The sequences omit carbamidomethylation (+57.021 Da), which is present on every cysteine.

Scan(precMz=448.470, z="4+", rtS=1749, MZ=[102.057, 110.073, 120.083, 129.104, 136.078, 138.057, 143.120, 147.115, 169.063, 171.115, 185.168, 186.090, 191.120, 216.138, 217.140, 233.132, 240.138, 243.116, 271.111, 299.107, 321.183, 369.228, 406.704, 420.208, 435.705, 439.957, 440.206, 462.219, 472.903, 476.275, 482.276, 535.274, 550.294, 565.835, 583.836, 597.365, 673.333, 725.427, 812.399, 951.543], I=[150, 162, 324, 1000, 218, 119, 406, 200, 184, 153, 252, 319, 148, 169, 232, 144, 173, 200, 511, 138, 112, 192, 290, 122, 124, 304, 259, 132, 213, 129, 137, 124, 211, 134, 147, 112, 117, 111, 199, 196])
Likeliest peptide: NPYAFEKEPQEHSSK 90%
Modified residues: none | Elemental formula: C79H115N21O27 | Share of listed intensity explained: 40% | Bonds covered: 6 of 14 | Measured neutral mass: 1789.851 Da
Fragment annotation:
| m/z | ion |
|---|---|
| 102.06 | E immonium |
| 110.07 | H immonium |
| 120.08 | F immonium |
| 129.10 | y1-H2O |
| 136.08 | Y immonium |
| 147.12 | y1 |
| 216.14 | y2-H2O |
| 321.18 | y3 |
| 406.70 | y7^2 |
| 462.22 | y8-H2O^2 |
| 472.90 | y12^3 |
| 535.27 | y9^2 |
| 673.33 | y11^2 |
| 812.40 | y7 |

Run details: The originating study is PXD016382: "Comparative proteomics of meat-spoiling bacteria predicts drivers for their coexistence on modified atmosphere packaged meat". Experimental condition: material: bacterial cells; medium: meat simulation medium; time: exponential growth phase. Enzyme: trypsin. Instrument and fragmentation method: Q Exactive HF-X, HCD.